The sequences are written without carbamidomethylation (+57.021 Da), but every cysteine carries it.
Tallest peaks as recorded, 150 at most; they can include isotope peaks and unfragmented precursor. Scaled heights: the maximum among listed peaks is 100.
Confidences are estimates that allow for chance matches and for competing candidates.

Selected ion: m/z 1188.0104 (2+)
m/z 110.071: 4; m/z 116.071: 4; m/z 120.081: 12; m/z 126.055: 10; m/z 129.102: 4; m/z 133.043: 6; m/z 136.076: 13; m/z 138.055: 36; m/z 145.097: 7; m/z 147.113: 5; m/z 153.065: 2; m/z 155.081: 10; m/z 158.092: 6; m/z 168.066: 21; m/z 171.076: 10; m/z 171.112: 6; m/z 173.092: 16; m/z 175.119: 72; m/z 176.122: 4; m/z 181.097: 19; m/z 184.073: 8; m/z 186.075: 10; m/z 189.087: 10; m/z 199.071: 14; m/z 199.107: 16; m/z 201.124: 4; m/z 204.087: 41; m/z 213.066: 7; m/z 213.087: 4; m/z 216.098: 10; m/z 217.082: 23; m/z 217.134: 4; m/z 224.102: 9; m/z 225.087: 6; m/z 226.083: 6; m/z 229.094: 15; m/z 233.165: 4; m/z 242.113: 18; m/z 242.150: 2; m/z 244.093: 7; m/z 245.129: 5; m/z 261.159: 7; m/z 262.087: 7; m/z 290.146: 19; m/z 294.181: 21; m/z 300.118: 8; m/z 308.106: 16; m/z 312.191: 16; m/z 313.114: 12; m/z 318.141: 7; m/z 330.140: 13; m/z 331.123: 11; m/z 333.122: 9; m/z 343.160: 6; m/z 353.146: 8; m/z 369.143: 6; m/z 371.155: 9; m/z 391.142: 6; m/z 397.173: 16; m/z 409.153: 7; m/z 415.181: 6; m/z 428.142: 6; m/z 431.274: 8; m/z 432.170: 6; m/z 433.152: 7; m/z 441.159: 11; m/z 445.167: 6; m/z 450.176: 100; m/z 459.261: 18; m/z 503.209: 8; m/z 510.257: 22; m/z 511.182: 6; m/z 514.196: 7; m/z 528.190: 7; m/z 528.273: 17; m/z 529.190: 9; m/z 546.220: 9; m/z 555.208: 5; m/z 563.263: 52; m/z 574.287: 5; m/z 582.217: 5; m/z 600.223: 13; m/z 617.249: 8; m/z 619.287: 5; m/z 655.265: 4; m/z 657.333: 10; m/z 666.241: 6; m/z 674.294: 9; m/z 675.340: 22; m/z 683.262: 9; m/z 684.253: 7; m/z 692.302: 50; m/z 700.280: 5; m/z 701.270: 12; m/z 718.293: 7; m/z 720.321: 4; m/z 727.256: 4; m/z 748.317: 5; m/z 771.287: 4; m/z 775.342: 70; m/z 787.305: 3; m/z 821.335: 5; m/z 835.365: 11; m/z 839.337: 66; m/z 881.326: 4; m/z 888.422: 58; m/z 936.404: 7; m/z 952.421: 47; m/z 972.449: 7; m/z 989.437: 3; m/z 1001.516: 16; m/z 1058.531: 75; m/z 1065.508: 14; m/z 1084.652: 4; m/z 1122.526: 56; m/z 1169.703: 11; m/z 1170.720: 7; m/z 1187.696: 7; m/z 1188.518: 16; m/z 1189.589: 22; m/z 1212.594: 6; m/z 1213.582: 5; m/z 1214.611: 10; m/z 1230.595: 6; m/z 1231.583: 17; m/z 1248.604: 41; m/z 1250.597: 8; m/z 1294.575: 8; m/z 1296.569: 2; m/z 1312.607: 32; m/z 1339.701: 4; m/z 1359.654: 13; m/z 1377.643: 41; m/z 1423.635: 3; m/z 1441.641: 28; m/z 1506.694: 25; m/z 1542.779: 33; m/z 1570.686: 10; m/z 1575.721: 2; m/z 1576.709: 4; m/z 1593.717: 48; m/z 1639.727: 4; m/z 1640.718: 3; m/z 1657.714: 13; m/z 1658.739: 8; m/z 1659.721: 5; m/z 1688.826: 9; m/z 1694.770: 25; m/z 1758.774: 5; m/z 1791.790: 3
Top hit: ATSENNTSEEW[+3.9949]GLIM[+15.9949]EICDR
Match confidence: 0.90
Modifications: oxidation to kynurenine on W11 and oxidation on M15 | Elemental formula: C95H151N27O40S2 | Calculated mass: 2374.0053 Da | Precursor error: +0.4 ppm | Matched intensity: 54%
What each peak is:
133.04 C(cam) immonium
145.10 a(2)
155.08 b(2)-H2O
158.09 y(1)-NH3
173.09 b(2)
175.12 y(1)
176.12 y(1) isotope
242.11 b(3)-H2O
290.15 y(2)
313.11 SEN-H2O internal
330.14 NNT internal
331.12 SEN internal
371.16 b(4)-H2O
432.17 y(3)-H2O
433.15 y(3)-NH3
445.17 SENN internal
450.18 y(3)
503.21 b(5)
563.26 y(4)
600.22 b(6)-NH3
617.25 b(6)
674.29 y(5)-H2O
692.30 y(5)
701.27 b(7)-NH3
718.29 b(7)
775.34 y(6)-CH4SO
821.34 y(6)-H2O
839.34 y(6)
888.42 y(7)-CH4SO
952.42 y(7)
1058.53 y(9)-CH4SO
1065.51 y(8)
1122.53 y(9)
1248.60 y(10)-CH4SO
1312.61 y(10)
1377.64 y(11)-CH4SO
1423.64 y(11)-H2O
1441.64 y(11)
1506.69 y(12)-CH4SO
1570.69 y(12)
1593.72 y(13)-CH4SO
1657.71 y(13)
1694.77 y(14)-CH4SO
1758.77 y(14)

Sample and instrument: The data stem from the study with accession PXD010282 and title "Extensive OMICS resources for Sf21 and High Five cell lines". Organisms in this study: Spodoptera frugiperda and Trichoplusia ni. Digestion: trypsin. Peaks come from MaxQuant's processed lists, in which most multiply charged fragments are given as 1+.